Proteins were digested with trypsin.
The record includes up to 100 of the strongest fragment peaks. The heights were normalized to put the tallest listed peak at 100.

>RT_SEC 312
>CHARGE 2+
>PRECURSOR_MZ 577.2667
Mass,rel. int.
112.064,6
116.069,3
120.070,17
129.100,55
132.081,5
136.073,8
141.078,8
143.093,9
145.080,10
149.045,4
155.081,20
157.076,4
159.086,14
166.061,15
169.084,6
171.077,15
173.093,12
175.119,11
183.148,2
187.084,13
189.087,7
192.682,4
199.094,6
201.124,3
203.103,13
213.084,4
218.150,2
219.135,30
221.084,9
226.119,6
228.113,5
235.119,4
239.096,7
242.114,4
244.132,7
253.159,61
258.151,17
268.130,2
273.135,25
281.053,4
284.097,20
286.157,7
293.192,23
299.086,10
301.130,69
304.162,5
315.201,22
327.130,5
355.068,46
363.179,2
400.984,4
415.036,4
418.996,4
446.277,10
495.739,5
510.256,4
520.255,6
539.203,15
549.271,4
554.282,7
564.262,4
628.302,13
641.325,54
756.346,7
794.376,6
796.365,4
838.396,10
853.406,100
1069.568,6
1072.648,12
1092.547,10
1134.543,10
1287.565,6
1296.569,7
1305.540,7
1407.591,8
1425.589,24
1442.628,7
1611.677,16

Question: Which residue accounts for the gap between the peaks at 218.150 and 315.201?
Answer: A residue mass of 97.053, that of proline (P), matches the observed gap of 97.051.

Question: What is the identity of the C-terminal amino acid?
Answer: That is lysine (K).

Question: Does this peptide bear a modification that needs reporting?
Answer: The answer is no.

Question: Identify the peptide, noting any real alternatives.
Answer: YHPDPNDPAK
Confidence: 98%
Runners-up: -

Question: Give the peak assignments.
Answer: imm(Y) at 136.07, y2-NH3 at 201.12, y2 at 218.15, a2 at 273.14, b2 at 301.13, y3 at 315.20, DPN internal at 327.13, y9(2+) at 495.74, y6 at 641.33, y7 at 756.35, y8 at 853.41

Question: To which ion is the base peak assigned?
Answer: The peak at m/z 853.406 is the ion y8, which here means the last 8 residues (PDPNDPAK), charge 1+.

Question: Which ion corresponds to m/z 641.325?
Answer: m/z 641.325 is y6: the last 6 residues (PNDPAK), charge 1+.

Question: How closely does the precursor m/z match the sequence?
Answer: Theory gives m/z 577.2673; the error is then -1.0 ppm.